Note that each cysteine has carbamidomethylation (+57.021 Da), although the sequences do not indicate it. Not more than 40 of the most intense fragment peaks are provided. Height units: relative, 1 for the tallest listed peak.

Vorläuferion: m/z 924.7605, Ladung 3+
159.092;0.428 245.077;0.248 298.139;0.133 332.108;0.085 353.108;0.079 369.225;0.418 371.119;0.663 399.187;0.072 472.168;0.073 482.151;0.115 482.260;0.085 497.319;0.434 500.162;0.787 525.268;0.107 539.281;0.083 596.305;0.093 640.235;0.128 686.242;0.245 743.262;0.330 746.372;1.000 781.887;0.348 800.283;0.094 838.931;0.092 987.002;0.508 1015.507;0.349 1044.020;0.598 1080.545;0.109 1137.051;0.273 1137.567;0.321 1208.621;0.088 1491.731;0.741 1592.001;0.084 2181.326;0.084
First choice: (-17.03)-QGSDEWGGPAELAPGEAGPGWQDKPPR
Conf.: 90%
Not ruled out: -
Mass error: +0.8 ppm
Backbone bonds with an ion: 12 of 26
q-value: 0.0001
Protein: Protein Smaug homolog 2 (Samd4b, Q80XS6)
Residues: 170-196
Measured neutral mass: 2771.260 Da
Assigned peaks:
159.092;0.428(W immonium) 245.077;0.248(internal DE) 298.139;0.133(internal PAE) 332.108;0.085(internal SDE) 353.108;0.079(b4-18) 369.225;0.418(y3) 371.119;0.663(b4) 399.187;0.072(?) 472.168;0.073(a5) 482.151;0.115(b5-18) 482.260;0.085(internal PAELA) 497.319;0.434(y4) 500.162;0.787(b5) 525.268;0.107(?) 539.281;0.083(?) 596.305;0.093(y11-17^2) 640.235;0.128(?) 686.242;0.245(b6) 743.262;0.330(b7) 746.372;1.000(y14^2) 781.887;0.348(y15^2) 800.283;0.094(b8) 838.931;0.092(?) 987.002;0.508(y19^2) 1015.507;0.349(y20^2) 1044.020;0.598(y21^2) 1080.545;0.109(y9) 1137.051;0.273(y22^2) 1137.567;0.321(y10) 1208.621;0.088(y11) 1491.731;0.741(y14) 1592.001;0.084(?) 2181.326;0.084(?)

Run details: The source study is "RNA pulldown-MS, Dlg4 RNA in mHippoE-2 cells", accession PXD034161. Source organism: Mus musculus. The protease here was trypsin. Spectrometer: Q Exactive HF.